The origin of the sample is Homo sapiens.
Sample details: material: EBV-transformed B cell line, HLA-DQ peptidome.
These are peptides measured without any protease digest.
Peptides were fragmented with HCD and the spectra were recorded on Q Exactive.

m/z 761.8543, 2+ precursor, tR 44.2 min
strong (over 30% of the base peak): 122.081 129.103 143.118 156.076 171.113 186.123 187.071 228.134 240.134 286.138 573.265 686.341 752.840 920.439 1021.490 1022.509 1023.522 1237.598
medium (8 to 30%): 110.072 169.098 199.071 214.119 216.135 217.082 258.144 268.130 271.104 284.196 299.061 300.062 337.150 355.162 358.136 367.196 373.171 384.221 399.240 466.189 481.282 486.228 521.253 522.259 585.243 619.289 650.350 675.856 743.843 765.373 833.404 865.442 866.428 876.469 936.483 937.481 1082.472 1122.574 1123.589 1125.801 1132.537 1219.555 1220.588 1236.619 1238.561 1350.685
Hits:
1. EGVSETSFLSKSDH [0.99]
Modified residues: none; Formula: C64H99N17O26; Calculated mass: 1521.6947 Da; Matched intensity: 35%; Bonds covered: 12 of 13; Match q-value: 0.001; Observed mass: 1521.694 Da; Order not fixed by the main ion series: E1-G2
Fragment assignments: 110.072 = imm H | 156.076 = y1 | 187.071 = b2 | 258.144 = a3 | 268.130 = b3-H2O | 271.104 = y2 | 286.138 = b3 | 355.162 = b4-H2O | 358.136 = y3 | 373.171 = b4 | 486.228 = y4 | 573.265 = y5 | 585.243 = b6-H2O | 619.289 = y11²⁺ | 686.341 = y6 | 752.840 = precursor-H2O²⁺ | 833.404 = y7 | 920.439 = y8 | 1021.490 = y9 | 1132.537 = y10-H2O | 1219.555 = y11-H2O